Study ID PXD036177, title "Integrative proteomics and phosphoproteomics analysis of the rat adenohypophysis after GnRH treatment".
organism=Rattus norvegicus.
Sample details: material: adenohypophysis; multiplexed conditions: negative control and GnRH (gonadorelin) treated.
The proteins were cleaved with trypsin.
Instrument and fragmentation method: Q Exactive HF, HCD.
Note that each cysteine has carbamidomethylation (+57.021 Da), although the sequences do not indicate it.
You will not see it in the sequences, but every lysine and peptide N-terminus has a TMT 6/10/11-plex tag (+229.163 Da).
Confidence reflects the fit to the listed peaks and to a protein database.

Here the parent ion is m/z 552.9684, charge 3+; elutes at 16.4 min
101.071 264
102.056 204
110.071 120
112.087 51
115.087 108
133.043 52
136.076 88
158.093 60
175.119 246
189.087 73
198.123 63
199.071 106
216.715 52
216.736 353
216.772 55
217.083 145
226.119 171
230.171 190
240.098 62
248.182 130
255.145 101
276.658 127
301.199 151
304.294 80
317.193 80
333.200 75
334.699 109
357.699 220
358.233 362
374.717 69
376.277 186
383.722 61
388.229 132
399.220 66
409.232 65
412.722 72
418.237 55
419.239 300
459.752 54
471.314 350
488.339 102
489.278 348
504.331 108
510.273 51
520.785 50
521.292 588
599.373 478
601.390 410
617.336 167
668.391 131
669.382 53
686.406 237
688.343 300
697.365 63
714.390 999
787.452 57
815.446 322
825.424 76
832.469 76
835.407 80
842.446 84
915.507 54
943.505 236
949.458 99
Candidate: QLQSEQPQTAAAR
Estimated probability: 0.99
Explained intensity: 58%
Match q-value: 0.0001
From protein: V-type proton ATPase subunit H (Atp6v1h, A0A8I6ACJ2)
Measured neutral mass: 1655.883 Da
Peak assignments:
* 101.071 = Imm-Q
* 102.056 = Imm-E
* 112.087 = Imm-R-17
* 158.093 = y1-17
* 175.119 = y1
* 189.087 = internal-SE-28
* 198.123 = internal-QP-28
* 199.071 = internal-SE-18
* 217.083 = internal-SE
* 226.119 = internal-QP
* 230.171 = intact tag
* 317.193 = y3
* 357.699 = y7^2+
* 358.233 = b1
* 388.229 = y4
* 412.722 = y8-18^2+
* 471.314 = b2
* 489.278 = y5
* 599.373 = b3
* 617.336 = y6
* 668.391 = b4-18
* 669.382 = b4-17
* 686.406 = b4
* 697.365 = y7-17
* 714.390 = y7
* 787.452 = a5
* 815.446 = b5
* 825.424 = y8-17
* 842.446 = y8
* 915.507 = a6
* 943.505 = b6